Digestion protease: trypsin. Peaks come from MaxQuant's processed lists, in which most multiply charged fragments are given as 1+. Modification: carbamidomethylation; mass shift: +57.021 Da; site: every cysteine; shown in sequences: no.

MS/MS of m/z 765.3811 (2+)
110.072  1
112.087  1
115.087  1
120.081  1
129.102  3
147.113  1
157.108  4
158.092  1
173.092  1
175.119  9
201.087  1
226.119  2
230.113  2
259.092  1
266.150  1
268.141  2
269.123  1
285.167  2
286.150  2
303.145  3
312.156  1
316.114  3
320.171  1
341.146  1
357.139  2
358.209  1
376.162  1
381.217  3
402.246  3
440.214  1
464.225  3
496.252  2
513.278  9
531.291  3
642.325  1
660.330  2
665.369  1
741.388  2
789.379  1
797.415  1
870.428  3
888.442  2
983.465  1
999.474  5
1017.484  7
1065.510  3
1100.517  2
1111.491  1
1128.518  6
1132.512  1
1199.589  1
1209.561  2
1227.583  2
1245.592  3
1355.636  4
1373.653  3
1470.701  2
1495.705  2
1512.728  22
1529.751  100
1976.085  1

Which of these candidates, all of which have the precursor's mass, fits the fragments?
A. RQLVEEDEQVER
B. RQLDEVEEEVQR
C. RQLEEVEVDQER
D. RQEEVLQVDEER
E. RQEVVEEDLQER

Answer: B
b and y ion matches: 10 for A, 19 for B, 6 for C, 7 for D and 11 for E.

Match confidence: very strong
Identified fragments: R-NH3 immonium = 112.087, y1-H2O = 157.108, y1-NH3 = 158.092, y1 = 175.119, b2-NH3 = 268.141, b2 = 285.167, y2-NH3 = 286.150, y3 = 402.246, b4-NH3 = 496.252, b4 = 513.278, y4 = 531.291, b5 = 642.325, y5 = 660.330, b6 = 741.388, y6 = 789.379, b7 = 870.428, y7 = 888.442, b8 = 999.474, y8 = 1017.484, a9 = 1100.517, b9-NH3 = 1111.491, b9 = 1128.518, y9 = 1132.512, a10 = 1199.589, b10 = 1227.583, y10 = 1245.592, b11 = 1355.636, y11 = 1373.653, parent = 1529.751